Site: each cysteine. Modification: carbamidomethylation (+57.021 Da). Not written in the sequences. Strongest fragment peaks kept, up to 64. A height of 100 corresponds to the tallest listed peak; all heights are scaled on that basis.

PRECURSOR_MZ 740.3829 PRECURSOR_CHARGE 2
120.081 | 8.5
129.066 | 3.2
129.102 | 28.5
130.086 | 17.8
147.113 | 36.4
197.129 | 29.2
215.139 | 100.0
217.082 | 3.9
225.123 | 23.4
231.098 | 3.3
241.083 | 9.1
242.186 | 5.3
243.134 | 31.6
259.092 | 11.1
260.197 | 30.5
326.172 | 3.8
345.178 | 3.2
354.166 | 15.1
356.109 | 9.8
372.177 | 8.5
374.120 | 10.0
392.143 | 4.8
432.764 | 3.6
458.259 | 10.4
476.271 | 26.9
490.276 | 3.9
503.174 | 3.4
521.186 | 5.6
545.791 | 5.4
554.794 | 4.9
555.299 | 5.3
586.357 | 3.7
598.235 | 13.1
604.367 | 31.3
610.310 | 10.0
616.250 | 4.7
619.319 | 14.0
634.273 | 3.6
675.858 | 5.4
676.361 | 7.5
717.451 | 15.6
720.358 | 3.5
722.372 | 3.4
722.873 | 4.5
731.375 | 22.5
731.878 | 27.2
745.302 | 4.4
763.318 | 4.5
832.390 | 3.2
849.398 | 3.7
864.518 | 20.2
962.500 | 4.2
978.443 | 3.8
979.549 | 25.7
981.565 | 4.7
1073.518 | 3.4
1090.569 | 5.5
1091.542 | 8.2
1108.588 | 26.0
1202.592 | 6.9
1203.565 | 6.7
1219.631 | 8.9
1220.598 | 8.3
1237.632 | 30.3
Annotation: y1 +K = 147.113 | y2 +L = 260.197 | y4 +SE = 476.271 | y5 +K = 604.367 | y6 +I = 717.451 | y7 +F = 864.518 | y7(2+) = 432.764 | y8 +D = 979.549 | y8(2+) = 490.276 | y9 +E = 1108.588 | y9(2+) = 554.794 | y10 +E = 1237.632 | y10(2+) = 619.319 | y11(2+) +L = 675.858 | b2 +EL = 243.134 | b3 +E = 372.177 | b5 +ED = 616.250 | b6 +F = 763.318 | y1-18 = 129.102 | y1-17 = 130.086 | y2-18 = 242.186 | y4-18 = 458.259 | y5-18 = 586.357 | y9-18 = 1090.569 | y9-18(2+) = 545.791 | y10-18 = 1219.631 | y10-17 = 1220.598 | y10-18(2+) = 610.310 | b2-18 = 225.123 | b3-18 = 354.166 | b5-18 = 598.235 | b6-18 = 745.302 | b9-18 = 1073.518 | a2 = 215.139 | parent-18(2+) = 731.375 | internal SE = 217.082 | internal EE-28 = 231.098 | internal EE-18 = 241.083 | internal EE = 259.092 | internal KSE = 345.178 | internal EED-18 = 356.109 | internal EED = 374.120 | internal EDF = 392.143 | internal EEDF = 521.186 | Imm-F = 120.081 | y9(2+)+i = 555.299 | y11(2+)+i = 676.361 | parent-18(2+)+i = 731.878
Sequence: ELEEDFIKSELK
How sure: very strong, 99%
Lower-ranked matches: none found
Molecular formula: C66H106N14O24 | Theoretical neutral mass: 1478.7504 Da | Mass error: +0.5 ppm | Share of listed intensity explained: 88% | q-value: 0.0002 | Measured neutral mass: 1478.751 Da | Stretches of unproven order: S9-E10

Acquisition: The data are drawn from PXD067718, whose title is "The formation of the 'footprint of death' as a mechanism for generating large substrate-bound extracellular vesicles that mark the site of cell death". This sample is of Homo sapiens origin. Experimental condition: strain: A431; treatment: BH3-mimetic cocktail (ABT-737 plus S63845); dose: 2.5 µM ABT-737, 0.5 µM S63845. The digesting enzyme was trypsin. Peptides were fragmented with HCD and the spectra were recorded on Orbitrap Eclipse.